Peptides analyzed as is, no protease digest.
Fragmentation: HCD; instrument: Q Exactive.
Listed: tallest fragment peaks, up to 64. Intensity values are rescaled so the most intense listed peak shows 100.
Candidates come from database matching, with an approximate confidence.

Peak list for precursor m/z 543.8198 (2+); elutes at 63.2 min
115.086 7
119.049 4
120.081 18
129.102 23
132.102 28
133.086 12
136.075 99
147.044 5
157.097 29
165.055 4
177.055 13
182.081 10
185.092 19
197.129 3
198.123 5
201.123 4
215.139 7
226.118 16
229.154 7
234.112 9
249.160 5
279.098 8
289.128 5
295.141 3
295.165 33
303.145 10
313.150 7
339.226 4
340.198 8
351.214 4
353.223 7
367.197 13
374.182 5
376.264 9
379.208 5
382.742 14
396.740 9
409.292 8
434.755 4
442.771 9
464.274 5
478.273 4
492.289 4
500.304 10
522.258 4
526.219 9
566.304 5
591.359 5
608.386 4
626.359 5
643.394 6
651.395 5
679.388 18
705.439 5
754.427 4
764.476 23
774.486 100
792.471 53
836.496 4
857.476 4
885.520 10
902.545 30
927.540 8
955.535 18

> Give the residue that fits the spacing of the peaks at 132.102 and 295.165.
The distance between the peaks is 163.063, which fits the residue mass of tyrosine (Y), 163.063.

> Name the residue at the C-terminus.
L/I (leucine or isoleucine).

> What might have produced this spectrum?
SPQPRLIYL (0.99)

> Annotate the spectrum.
132.102 is y1, 136.075 is immonium Y, 157.097 is a2, 185.092 is b2, 198.123 is internal PQ-CO, 226.118 is internal PQ, 295.141 is b3-H2O, 295.165 is y2, 313.150 is b3, 340.198 is b6^2, 396.740 is b7^2, 478.273 is b8^2, 500.304 is y8^2, 566.304 is b5, 643.394 is internal PRLIY, 651.395 is a6, 679.388 is b6, 705.439 is internal PQPRLI, 764.476 is a7, 774.486 is y6, 792.471 is b7, 885.520 is y7-NH3, 902.545 is y7, 927.540 is a8, 955.535 is b8

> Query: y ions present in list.
y1, y2, y6, y7 and y8.

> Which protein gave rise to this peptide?
Adiponectin receptor protein 1 (ADIPOR1, Q96A54), residues 231 to 239.